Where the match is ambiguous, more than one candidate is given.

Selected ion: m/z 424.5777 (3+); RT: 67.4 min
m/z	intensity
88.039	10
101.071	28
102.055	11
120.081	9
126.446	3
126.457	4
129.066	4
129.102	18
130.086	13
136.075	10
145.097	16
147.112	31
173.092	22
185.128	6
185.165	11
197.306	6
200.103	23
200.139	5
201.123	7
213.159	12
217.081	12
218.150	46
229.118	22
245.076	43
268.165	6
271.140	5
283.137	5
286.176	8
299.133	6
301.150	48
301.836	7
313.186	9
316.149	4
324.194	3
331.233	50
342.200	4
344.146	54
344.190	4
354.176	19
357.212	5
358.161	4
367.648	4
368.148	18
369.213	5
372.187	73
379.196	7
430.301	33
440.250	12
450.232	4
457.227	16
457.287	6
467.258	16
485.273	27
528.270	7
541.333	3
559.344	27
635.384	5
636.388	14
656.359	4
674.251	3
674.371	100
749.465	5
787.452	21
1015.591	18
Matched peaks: y_1 (147.112) | y_2 (218.150) | y_3 (331.233) | y_4 (430.301) | y_5 (559.344) | y_6 (674.371) | y_7 (787.452) | b_2 (173.092) | b_3 (301.150) | b_4 (372.187) | b_5 (485.273) | y_1-18 (129.102) | y_1-17 (130.086) | y_2-18 (200.139) | y_2-17 (201.123) | y_5-18 (541.333) | y_6-18 (656.359) | b_3-18 (283.137) | b_4-18 (354.176) | b_5-18 (467.258) | a_2 (145.097) | a_4 (344.190) | int AL (185.128) | int VL-28 (185.165) | int AQ (200.103) | int VL (213.159) | int DE-28 (217.081) | int ID (229.118) | int DE (245.076) | int AQA (271.140) | int QAL (313.186) | int LID (342.200) | int DEV (344.146) | int IDE (358.161) | int IDEV (457.227) | imm. D (88.039) | imm. Q (101.071) | imm. E (102.055)
Candidates:
* TAQALIDEVLAK - very high, 99%
Molecular formula: C56H98N14O19
Precursor error: -1.6 ppm
Intensity explained: 83%
Backbone bonds with an ion: 10 of 11
Neutral mass: 1270.711 Da

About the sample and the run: Sample from Sordaria macrospora. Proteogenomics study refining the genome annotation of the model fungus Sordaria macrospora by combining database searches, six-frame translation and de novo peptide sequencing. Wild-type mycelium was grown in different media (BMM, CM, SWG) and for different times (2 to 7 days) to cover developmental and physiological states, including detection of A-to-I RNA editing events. Sample details: strain: R19027 (wild type); genotype: wild type; genome: PRJNA391581; material: mycelium; time: 7 days; medium: BMM liquid medium; method: trypsin digestion, pH 8. Protease: trypsin.